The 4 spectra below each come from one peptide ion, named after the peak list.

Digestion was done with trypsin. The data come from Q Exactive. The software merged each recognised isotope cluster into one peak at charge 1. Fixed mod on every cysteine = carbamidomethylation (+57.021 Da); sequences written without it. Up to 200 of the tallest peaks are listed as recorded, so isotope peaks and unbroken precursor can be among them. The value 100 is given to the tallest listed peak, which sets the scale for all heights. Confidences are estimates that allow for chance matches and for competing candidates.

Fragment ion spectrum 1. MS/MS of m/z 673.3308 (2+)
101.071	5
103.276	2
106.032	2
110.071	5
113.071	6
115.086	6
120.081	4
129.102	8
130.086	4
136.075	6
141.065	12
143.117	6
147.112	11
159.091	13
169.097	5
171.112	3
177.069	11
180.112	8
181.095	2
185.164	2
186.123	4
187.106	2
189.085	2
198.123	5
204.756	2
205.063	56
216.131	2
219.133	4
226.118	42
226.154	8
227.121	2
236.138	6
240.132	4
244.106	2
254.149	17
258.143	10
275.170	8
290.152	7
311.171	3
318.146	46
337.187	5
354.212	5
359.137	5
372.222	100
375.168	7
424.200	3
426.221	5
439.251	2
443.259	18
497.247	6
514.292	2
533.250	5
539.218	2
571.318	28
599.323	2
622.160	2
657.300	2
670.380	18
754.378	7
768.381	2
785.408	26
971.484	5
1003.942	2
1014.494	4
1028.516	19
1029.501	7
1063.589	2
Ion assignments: 101.071 -> imm Q, 129.102 -> y1-H2O, 130.086 -> y1-NH3, 141.065 -> b2-CH4SO, 143.117 -> int GL-CO, 147.112 -> y1, 159.091 -> imm W, 169.097 -> int AP, 171.112 -> int GL, 177.069 -> a2, 198.123 -> int PQ-CO, 205.063 -> b2, 226.118 -> int PQ, 227.121 -> int PQ M+1, 240.132 -> int AAP, 244.106 -> int GW, 254.149 -> b3-CH4SO, 258.143 -> y2-NH3, 275.170 -> y2, 290.152 -> a3, 311.171 -> b4-CH4SO, 318.146 -> b3, 354.212 -> y3-H2O, 372.222 -> y3, 375.168 -> b4, 443.259 -> y4, 497.247 -> b5-CH4SO, 514.292 -> y5, 571.318 -> y6, 670.380 -> y7, 768.381 -> y8-NH3, 785.408 -> y8, 971.484 -> y9, 1028.516 -> y10
Putative peptide: M[+15.9949]GLGWDVGAAPQK [0.99]
Mass error: -1.9 ppm | Matched intensity: 80% | Observed mass: 1344.647 Da

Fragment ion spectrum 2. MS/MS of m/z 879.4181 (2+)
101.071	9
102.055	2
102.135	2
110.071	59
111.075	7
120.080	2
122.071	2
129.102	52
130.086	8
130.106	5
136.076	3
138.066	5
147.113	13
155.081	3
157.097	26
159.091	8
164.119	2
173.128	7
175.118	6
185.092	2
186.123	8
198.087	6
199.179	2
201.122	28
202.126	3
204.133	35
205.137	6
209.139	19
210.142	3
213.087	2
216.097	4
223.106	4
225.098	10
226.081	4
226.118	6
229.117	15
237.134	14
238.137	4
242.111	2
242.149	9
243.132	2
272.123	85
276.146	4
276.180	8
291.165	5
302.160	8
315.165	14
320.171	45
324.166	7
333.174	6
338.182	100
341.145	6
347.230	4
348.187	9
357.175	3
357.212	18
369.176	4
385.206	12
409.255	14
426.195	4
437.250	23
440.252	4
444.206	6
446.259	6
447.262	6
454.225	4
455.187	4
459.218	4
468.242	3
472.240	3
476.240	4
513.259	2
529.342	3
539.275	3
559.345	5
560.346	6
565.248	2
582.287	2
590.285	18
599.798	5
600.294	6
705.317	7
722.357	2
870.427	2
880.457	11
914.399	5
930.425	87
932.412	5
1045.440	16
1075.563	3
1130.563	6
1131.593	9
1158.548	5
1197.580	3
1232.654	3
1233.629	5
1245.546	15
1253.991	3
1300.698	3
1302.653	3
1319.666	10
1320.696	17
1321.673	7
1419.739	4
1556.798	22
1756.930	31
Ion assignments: 101.071 -> imm Q, 129.102 -> a2, 130.086 -> y1-NH3, 130.106 -> a2 M+1, 147.113 -> y1, 157.097 -> b2, 186.123 -> y2-H2O, 204.133 -> y2, 205.137 -> y2 M+1, 272.123 -> b3, 291.165 -> y3, 341.145 -> int DPQ, 348.187 -> y4, 357.175 -> int DLQ, 357.212 -> a4, 385.206 -> b4, 444.206 -> int DLQS, 454.225 -> int LDPQ, 455.187 -> int PQDN, 459.218 -> y5-NH3, 476.240 -> y5, 513.259 -> b5, 582.287 -> b6-H2O, 590.285 -> y6, 600.294 -> b6, 705.317 -> y7, 870.427 -> precursor-H2O 2+, 930.425 -> y9, 1045.440 -> y10, 1158.548 -> y11, 1245.546 -> y12
Putative peptide: GVDLQSLDPQDNQGSGK [0.99]
Mass error: -0.6 ppm | Matched intensity: 41% | Observed mass: 1756.822 Da

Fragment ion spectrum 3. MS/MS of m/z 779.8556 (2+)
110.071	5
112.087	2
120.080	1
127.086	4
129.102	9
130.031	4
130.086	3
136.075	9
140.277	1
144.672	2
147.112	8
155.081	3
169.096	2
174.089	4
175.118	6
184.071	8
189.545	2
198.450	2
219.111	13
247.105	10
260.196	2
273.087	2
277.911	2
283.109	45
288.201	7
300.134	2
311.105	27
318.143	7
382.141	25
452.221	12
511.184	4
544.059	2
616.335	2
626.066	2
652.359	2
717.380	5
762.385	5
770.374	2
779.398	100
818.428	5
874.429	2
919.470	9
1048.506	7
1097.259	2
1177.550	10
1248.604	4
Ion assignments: 129.102 -> y1-H2O, 130.086 -> y1-NH3, 136.075 -> imm Y, 147.112 -> y1, 247.105 -> b2-CH4SO, 260.196 -> y2, 283.109 -> a2, 311.105 -> b2, 318.143 -> b3-CH4SO, 382.141 -> b3, 511.184 -> b4, 616.335 -> y5, 717.380 -> y6, 818.428 -> y7, 919.470 -> y8, 1048.506 -> y9, 1177.550 -> y10, 1248.604 -> y11
Putative peptide: M[+15.9949]YAEETTTNNQIK [0.99]
Mass error: -0.9 ppm | Matched intensity: 49% | Observed mass: 1557.697 Da

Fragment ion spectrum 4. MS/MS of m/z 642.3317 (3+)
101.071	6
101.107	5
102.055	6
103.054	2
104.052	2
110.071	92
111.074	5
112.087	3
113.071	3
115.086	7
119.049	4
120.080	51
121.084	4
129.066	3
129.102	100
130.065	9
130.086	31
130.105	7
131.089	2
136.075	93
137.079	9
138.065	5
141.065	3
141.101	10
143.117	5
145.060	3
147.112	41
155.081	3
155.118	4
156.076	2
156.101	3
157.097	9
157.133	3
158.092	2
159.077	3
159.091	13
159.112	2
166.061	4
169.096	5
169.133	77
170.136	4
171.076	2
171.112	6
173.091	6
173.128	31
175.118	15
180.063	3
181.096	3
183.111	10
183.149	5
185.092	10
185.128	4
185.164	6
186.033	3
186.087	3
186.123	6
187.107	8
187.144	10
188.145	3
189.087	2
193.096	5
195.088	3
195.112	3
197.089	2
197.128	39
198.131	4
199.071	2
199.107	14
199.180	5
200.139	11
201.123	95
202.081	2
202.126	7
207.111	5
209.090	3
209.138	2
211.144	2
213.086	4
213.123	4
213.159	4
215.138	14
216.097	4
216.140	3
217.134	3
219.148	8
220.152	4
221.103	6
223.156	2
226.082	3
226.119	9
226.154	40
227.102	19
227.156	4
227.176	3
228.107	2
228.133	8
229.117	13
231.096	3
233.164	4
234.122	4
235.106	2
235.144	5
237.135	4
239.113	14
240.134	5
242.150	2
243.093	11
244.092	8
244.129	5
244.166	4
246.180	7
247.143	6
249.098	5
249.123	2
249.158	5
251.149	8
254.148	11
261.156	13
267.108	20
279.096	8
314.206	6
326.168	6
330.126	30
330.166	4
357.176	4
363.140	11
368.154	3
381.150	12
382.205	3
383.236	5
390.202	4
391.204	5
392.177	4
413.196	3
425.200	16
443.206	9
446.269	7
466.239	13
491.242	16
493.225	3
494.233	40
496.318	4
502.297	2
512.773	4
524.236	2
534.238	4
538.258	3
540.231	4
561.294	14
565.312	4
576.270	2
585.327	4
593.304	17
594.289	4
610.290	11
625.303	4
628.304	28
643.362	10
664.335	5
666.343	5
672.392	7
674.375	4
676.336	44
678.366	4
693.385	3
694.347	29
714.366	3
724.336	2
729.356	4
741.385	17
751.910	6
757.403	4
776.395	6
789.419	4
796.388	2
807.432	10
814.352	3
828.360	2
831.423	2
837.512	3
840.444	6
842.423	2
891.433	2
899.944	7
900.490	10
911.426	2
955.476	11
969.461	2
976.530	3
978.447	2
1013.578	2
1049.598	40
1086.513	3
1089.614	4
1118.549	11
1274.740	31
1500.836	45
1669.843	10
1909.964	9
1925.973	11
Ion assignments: 101.107 -> imm K, 102.055 -> imm E, 110.071 -> imm H, 111.074 -> imm H M+1, 129.102 -> y1-H2O, 130.086 -> y1-NH3, 130.105 -> y1-H2O M+1, 131.089 -> y1-NH3 M+1, 136.075 -> imm Y, 137.079 -> imm Y M+1, 147.112 -> y1, 239.113 -> a2, 244.129 -> y2-NH3, 249.098 -> b2-H2O, 261.156 -> y2, 267.108 -> b2, 314.206 -> int IVT, 357.176 -> int ENI, 363.140 -> b3-H2O, 368.154 -> int HTE, 381.150 -> b3, 390.202 -> y3, 392.177 -> int LYD, 466.239 -> a4, 491.242 -> y4, 493.225 -> int TLYD, 494.233 -> b4, 576.270 -> b5-NH3, 593.304 -> b5, 610.290 -> y5-H2O, 628.304 -> y5, 676.336 -> b6-H2O, 694.347 -> b6, 741.385 -> y6, 789.419 -> b7-H2O, 807.432 -> b7, 840.444 -> y7, 955.476 -> y8, 1118.549 -> y9
Putative peptide: HENIVTLYDVIHTENK [0.99]
Mass error: +2.2 ppm | Matched intensity: 38% | Observed mass: 1923.973 Da